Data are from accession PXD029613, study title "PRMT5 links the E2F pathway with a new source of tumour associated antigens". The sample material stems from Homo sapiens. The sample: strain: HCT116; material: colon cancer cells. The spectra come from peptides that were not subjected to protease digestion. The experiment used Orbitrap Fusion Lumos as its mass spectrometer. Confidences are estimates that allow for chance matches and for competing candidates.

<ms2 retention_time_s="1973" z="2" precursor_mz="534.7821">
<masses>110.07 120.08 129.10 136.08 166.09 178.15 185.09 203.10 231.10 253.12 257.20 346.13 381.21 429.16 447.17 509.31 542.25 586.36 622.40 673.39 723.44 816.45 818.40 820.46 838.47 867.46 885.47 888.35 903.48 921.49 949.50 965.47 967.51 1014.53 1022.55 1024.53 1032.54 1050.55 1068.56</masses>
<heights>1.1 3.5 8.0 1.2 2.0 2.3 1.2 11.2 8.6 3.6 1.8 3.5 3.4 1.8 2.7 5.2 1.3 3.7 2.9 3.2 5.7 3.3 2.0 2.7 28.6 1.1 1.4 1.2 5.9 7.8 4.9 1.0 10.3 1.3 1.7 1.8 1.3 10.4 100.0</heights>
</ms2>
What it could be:
- TEDTIKKSF [99%]
PTMs: none; Molecular formula: C47H77N11O17; Mass error: -0.2 ppm; Explained intensity: 81%; Protein match: RNA-binding protein 47 (RBM47, A0AV96); Precursor neutral mass: 1067.550 Da
Ion assignments:
F immonium	120.08
y1	166.09
a2	203.10
b2	231.10
y2	253.12
internal KK	257.20
b3	346.13
y3	381.21
b4-H2O	429.16
b4	447.17
y4	509.31
b5-H2O	542.25
y5	622.40
y6	723.44
b7	816.45
y7-H2O	820.46
y7	838.47
b8-H2O	885.47
b8	903.48
y8-H2O	949.50
y8	967.51
p	1068.56